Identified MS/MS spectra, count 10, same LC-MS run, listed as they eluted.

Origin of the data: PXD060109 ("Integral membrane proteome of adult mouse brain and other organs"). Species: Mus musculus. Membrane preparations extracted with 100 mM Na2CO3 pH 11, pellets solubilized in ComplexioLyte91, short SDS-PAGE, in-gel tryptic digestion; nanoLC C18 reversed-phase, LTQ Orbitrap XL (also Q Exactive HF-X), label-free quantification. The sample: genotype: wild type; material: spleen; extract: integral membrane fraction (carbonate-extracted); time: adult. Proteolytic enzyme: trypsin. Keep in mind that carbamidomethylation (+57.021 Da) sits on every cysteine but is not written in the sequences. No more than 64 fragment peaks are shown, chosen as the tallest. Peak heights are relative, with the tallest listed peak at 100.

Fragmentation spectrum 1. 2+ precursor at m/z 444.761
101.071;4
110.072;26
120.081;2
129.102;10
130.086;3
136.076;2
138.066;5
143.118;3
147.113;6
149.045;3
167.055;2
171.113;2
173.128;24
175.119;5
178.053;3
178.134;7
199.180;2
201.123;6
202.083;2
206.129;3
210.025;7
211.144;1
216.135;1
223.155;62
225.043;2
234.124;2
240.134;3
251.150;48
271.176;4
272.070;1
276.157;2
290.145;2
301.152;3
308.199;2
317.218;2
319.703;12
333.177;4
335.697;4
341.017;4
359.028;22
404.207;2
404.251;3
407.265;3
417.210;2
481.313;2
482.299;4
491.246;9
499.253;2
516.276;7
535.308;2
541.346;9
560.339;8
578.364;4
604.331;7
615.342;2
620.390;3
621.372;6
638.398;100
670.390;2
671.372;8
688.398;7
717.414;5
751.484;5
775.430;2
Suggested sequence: ISNLKDAK - 0.85; SLQGVSGLK - 0.10
Another sequence also explains some of the peaks.
Explained peaks (top candidate):
y1: 147.113
y3: 333.177
y6: 688.398
y7: 775.430
b2: 201.123
b6: 671.372
y1-H2O: 129.102
y1-NH3: 130.086
y6-H2O: 670.390
y6-H2O++: 335.697
a2: 173.128
Likely co-fragmented peptide: SKSNVVLLSAGEK (3+, m/z 444.59): b2 216.135, y2 276.157, b4 417.210, y5 491.246, b5 516.276, y6 604.331, b6 615.342, y7 717.414

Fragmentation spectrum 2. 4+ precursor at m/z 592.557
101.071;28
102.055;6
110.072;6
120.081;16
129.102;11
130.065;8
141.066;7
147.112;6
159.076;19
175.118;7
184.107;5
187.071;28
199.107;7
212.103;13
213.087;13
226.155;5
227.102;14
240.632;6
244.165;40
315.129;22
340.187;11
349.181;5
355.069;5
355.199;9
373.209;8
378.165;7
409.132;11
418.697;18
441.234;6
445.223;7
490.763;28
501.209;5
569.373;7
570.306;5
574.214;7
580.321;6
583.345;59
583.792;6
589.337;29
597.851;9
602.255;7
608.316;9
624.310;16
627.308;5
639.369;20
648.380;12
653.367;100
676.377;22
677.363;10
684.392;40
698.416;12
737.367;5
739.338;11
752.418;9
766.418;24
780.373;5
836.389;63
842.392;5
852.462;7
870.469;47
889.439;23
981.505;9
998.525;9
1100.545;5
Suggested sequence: RLISVEPRPEQPEPDFQSSR - 0.90
Explained peaks:
y1: 175.118
y3: 349.181
y5: 624.310
y6: 739.338
y7: 836.389
y7++: 418.697
b5: 569.373
b6: 698.416
b10++: 589.337
b11++: 653.367
b13++: 766.418
int(PRPEQ): 608.316
imm. Q: 101.071
imm. E: 102.055
imm. F: 120.081

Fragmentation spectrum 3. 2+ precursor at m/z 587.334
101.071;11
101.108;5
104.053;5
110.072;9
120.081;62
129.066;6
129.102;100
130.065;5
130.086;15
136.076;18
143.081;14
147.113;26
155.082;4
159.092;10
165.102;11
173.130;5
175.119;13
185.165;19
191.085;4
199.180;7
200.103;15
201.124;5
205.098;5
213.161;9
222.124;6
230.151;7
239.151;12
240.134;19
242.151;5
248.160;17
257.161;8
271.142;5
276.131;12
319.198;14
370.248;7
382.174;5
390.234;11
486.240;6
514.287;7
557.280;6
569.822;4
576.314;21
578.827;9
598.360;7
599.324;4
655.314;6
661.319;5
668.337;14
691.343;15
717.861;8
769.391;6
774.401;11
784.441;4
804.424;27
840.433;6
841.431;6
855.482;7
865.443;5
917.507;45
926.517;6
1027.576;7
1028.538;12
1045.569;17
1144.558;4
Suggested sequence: KQILDWAATK - 0.99
Explained peaks:
y1: 147.113
y2: 248.160
y3: 319.198
y4: 390.234
y5: 576.314
y6: 691.343
y7: 804.424
y8: 917.507
y9: 1045.569
b2: 257.161
b3: 370.248
b5: 598.360
b6: 784.441
b7: 855.482
b8: 926.517
b9: 1027.576
b9++: 514.287
y1-H2O: 129.102
y1-NH3: 130.086
y2-H2O: 230.151
y9-NH3: 1028.538
b2-H2O: 239.151
b2-NH3: 240.134
a1: 101.108
parent-NH3++: 578.827
int(AA): 143.081
int(QI): 242.151
imm. Q: 101.071
imm. W: 159.092

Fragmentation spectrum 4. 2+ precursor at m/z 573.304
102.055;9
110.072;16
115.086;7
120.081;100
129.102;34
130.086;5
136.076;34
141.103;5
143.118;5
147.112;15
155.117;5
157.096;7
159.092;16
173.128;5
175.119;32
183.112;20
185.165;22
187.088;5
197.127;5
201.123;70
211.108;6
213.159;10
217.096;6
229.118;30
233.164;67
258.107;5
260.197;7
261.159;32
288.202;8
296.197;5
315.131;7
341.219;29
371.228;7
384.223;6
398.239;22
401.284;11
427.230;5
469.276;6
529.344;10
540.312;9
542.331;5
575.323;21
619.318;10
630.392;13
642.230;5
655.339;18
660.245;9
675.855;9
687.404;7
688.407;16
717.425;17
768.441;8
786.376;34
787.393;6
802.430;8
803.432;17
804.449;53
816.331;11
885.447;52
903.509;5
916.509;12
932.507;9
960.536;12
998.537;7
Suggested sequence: FLVMDAAGPPK - 0.99
Explained peaks:
y1: 147.112
y3: 341.219
y4: 398.239
y5: 469.276
y6: 540.312
y7: 655.339
y8: 786.376
y9: 885.447
y10: 998.537
b2: 261.159
y1-H2O: 129.102
y1-NH3: 130.086
a2: 233.164
int(DAA): 258.107
int(DAAG): 315.131
imm. F: 120.081

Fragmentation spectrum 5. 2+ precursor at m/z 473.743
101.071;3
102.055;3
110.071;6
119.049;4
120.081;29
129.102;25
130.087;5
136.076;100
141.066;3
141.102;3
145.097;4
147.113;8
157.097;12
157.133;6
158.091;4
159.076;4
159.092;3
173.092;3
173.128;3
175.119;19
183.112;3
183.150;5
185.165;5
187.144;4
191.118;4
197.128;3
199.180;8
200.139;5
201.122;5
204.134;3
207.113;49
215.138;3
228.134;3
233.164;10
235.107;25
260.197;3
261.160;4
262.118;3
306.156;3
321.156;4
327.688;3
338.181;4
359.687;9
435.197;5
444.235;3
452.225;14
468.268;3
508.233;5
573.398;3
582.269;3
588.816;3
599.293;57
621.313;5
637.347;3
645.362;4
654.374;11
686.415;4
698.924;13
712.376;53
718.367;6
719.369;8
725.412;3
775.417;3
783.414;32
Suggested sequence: YAIFNYR - 0.99
Explained peaks:
y1: 175.119
y2: 338.181
y3: 452.225
y4: 599.293
y5: 712.376
y6: 783.414
b2: 235.107
y1-NH3: 158.091
y2-NH3: 321.156
y3-NH3: 435.197
y4-NH3: 582.269
a2: 207.113
int(IF-CO): 233.164
int(IF): 261.160
int(FN): 262.118
imm. F: 120.081
imm. Y: 136.076

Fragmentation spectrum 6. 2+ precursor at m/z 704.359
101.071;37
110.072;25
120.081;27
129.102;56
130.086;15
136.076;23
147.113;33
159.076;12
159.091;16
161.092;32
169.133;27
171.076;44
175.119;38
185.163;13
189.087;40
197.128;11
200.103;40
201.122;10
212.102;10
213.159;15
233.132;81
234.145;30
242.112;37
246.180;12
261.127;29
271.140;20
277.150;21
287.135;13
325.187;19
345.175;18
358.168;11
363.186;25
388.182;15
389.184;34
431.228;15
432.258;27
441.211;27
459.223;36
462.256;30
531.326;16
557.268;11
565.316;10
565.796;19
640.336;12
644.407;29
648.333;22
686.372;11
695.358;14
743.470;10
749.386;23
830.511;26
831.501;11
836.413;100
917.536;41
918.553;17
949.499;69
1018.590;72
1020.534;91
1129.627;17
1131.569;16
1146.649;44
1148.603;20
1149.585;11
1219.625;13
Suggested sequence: TSAQAISTWVESK - 0.99
Explained peaks:
y1: 147.113
y2: 234.145
y3: 363.186
y4: 462.256
y5: 648.333
y6: 749.386
y7: 836.413
y8: 949.499
y9: 1020.534
y10: 1148.603
y11: 1219.625
b2: 189.087
b4: 388.182
b5: 459.223
y1-H2O: 129.102
y1-NH3: 130.086
y3-H2O: 345.175
y10-NH3: 1131.569
y10-H2O++: 565.796
b2-H2O: 171.076
b3-H2O: 242.112
b5-H2O: 441.211
a2: 161.092
a5: 431.228
parent-H2O++: 695.358
int(SA): 159.076
int(AQ): 200.103
int(IS): 201.122
int(AQA): 271.140
int(SAQ): 287.135
imm. Q: 101.071
imm. W: 159.091

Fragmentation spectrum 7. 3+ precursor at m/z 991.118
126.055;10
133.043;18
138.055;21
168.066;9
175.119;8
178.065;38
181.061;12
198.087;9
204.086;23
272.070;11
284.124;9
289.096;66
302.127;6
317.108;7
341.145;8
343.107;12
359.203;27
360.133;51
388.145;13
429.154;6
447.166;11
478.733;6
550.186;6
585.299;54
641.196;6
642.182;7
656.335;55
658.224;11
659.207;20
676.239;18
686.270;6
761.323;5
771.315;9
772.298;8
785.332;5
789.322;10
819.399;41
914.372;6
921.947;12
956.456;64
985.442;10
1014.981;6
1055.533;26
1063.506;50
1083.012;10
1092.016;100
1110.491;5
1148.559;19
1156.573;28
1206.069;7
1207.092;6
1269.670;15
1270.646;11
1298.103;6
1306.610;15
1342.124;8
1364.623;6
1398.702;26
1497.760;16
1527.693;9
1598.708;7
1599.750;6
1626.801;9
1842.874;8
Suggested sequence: CQASNDIGPGESEEVELTVHYAPEPSR - 0.99
Explained peaks:
y1: 175.119
y3: 359.203
y5: 585.299
y6: 656.335
y7: 819.399
y8: 956.456
y8++: 478.733
y9: 1055.533
y10: 1156.573
y11: 1269.670
y12: 1398.702
y13: 1497.760
y14: 1626.801
y16: 1842.874
y16++: 921.947
y18++: 1014.981
y19++: 1063.506
y20++: 1092.016
y21++: 1148.559
y22++: 1206.069
y24++: 1306.610
y25++: 1342.124
b2: 289.096
b3: 360.133
b4: 447.166
b6: 676.239
b7: 789.322
y20-H2O++: 1083.012
y24-NH3++: 1298.103
b2-NH3: 272.070
b3-NH3: 343.107
b4-H2O: 429.154
b6-H2O: 658.224
b6-NH3: 659.207
b7-H2O: 771.315
b7-NH3: 772.298
a1: 133.043
a7: 761.323
parent-NH3+++: 985.442
int(PGE): 284.124
int(SND): 317.108
int(GPGE): 341.145
int(ASND): 388.145

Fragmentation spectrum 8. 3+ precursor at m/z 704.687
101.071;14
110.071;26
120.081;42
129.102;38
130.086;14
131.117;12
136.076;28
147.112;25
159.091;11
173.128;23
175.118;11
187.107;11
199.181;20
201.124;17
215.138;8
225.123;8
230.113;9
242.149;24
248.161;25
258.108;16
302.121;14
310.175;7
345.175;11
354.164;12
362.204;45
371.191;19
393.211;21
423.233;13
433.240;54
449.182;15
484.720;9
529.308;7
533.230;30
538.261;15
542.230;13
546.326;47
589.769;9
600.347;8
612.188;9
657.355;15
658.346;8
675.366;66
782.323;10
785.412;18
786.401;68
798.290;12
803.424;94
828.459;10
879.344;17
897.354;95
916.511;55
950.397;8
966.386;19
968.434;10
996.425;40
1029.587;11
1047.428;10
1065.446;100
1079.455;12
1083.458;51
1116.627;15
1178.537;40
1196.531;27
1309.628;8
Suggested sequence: VSVHDEDDVSLIQELANTK - 0.99
Explained peaks:
y1: 147.112
y2: 248.161
y3: 362.204
y4: 433.240
y5: 546.326
y6: 675.366
y7: 803.424
y8: 916.511
y9: 1029.587
y10: 1116.627
b2: 187.107
b4: 423.233
b5: 538.261
b7: 782.323
b8: 897.354
b8++: 449.182
b9: 996.425
b10: 1083.458
b10++: 542.230
b11: 1196.531
b12: 1309.628
y1-H2O: 129.102
y1-NH3: 130.086
y3-NH3: 345.175
y6-H2O: 657.355
y6-NH3: 658.346
y7-H2O: 785.412
y7-NH3: 786.401
y7-H2O++: 393.211
b8-H2O: 879.344
b10-H2O: 1065.446
b10-H2O++: 533.230
b11-H2O: 1178.537
b11-H2O++: 589.769
a9: 968.434
int(SL-CO): 173.128
int(SL): 201.124
int(QE-CO): 230.113
int(IQ): 242.149
int(QE): 258.108
int(IQE): 371.191
imm. Q: 101.071
imm. H: 110.071

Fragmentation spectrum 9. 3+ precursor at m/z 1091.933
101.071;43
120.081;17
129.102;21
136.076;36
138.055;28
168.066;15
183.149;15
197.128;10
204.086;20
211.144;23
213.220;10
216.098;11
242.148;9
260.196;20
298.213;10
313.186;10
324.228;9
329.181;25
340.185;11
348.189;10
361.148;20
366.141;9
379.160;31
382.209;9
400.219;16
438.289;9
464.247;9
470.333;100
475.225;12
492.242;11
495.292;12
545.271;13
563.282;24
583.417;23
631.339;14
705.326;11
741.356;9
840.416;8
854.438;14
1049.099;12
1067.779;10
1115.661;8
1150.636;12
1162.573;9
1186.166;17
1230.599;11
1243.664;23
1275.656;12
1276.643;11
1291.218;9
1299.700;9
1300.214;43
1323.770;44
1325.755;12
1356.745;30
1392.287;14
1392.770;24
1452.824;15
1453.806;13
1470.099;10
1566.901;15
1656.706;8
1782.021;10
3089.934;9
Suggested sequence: YSQLAILDAGFNSISKLEPELCQILPLLK - 0.90
Explained peaks:
y2: 260.196
y4: 470.333
y5: 583.417
y11: 1323.770
y12: 1452.824
y23++: 1299.700
b3: 379.160
b4: 492.242
b5: 563.282
y1-H2O: 129.102
b3-H2O: 361.148
b5-H2O: 545.271
b11-NH3: 1162.573
a4: 464.247
int(LAI): 298.213
int(QLA): 313.186
int(ILP): 324.228
int(SQL): 329.181
int(LEP): 340.185
int(SQLA): 400.219
int(PELCQI): 741.356
imm. Q: 101.071
imm. F: 120.081
imm. Y: 136.076

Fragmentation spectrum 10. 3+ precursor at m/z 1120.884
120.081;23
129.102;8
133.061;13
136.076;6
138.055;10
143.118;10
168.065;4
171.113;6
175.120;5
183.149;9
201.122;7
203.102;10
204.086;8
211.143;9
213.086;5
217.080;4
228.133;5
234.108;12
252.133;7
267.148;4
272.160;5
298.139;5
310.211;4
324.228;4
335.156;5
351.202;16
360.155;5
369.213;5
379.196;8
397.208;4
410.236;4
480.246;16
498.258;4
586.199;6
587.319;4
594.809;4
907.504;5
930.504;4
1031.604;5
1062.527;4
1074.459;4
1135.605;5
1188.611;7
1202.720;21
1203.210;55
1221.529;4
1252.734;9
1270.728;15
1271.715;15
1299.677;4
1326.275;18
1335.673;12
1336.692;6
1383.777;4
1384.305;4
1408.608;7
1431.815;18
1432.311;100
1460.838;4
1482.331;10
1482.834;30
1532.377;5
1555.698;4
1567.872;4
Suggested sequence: AVGVTIGCILGM(ox)FPLIFFGGSEEDEKLETTN - 0.90
Explained peaks:
y1: 133.061
y2: 234.108
y3: 335.156
y13: 1408.608
b2: 171.113
b3: 228.133
b12: 1188.611
b13: 1335.673
y2-NH3: 217.080
b5-H2O: 410.236
a2: 143.118
imm. F: 120.081